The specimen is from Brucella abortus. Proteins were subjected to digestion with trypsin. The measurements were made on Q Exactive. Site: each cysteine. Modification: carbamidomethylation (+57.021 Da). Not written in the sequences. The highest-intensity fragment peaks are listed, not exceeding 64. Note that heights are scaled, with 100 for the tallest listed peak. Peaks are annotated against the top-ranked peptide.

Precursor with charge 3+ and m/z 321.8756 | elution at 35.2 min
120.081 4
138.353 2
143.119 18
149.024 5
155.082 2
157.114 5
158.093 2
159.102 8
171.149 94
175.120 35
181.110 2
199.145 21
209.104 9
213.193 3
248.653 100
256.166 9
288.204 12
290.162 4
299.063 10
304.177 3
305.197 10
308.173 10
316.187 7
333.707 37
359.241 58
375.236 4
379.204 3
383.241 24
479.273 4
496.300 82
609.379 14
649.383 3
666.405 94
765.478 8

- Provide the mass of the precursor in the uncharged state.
  Mass (neutral) 962.605 Da, computed as (m/z − 1.00728) × 3.

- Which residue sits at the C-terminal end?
  R = arginine.

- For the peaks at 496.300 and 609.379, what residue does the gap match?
  Gap 113.079: leucine or isoleucine (L/I), residue mass 113.084.

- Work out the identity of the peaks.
  175.120 -> y1 +R, 288.204 -> y2 +L, 359.241 -> y3 +A, 496.300 -> y4 +H, 248.653 -> y4²⁺, 609.379 -> y5 +I, 305.197 -> y5²⁺, 666.405 -> y6 +G, 333.707 -> y6²⁺, 765.478 -> y7 +V, 383.241 -> y7²⁺, 199.145 -> b2 +VV, 158.093 -> y1-NH3, 479.273 -> y4-NH3, 649.383 -> y6-NH3, 171.149 -> a2, 181.110 -> int. HA-CO, 209.104 -> int. HA, 256.166 -> int. VVG, 308.173 -> int. GIH

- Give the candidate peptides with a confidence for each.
  VVVGIHALR (99%)

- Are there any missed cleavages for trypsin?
  Missed cleavages: none.

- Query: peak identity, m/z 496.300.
  Peak m/z 496.300 -> y4: the last 4 residues (HALR), charge 1+.

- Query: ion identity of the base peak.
  The peak at m/z 248.653 belongs to y4²⁺, i.e. the last 4 residues (HALR), charge 2+.

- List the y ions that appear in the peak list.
  y1, y2, y3, y4, y5, y6 and y7.